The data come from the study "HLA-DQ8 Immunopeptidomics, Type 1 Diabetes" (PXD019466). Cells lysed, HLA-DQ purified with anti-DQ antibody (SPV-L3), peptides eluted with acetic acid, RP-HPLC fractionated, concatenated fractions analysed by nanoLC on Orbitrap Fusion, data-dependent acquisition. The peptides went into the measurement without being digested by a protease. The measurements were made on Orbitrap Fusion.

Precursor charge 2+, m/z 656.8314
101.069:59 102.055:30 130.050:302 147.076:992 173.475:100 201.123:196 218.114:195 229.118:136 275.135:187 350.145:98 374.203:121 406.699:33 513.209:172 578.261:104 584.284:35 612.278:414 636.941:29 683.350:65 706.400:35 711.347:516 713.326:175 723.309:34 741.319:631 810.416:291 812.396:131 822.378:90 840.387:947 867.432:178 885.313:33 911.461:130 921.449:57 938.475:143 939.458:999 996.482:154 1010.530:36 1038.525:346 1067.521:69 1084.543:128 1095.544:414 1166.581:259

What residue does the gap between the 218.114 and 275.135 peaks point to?
The observed gap, 57.021, agrees with the residue mass of glycine (G), 57.021.

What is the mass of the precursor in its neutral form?
Neutral mass: 1311.648 Da; formula: (m/z − 1.00728) × 2.

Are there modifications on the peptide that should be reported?
No reportable modification.

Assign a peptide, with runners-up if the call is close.
VEPDHYVVVGAQ
Conf.: firm
Other possibilities: none found

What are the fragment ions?
939.458: b8, 147.076: y1, 840.387: b7, 741.319: b6, 711.347: PDHYVV internal, 612.278: PDHYV internal, 1095.544: b10, 1038.525: b9, 130.050: y1-NH3, 1166.581: b11, 201.123: a2, 218.114: y2, 275.135: y3, 713.326: a6, 513.209: PDHY internal, 229.118: b2, 812.396: a7, 911.461: a8, 1084.543: y10, 374.203: y4, 578.261: b5, 350.145: PDH internal, 822.378: b7-H2O, 1067.521: y10-NH3, 101.069: imm(Q), 921.449: b8-H2O, 1010.530: a9, 723.309: b6-H2O, 102.055: imm(E)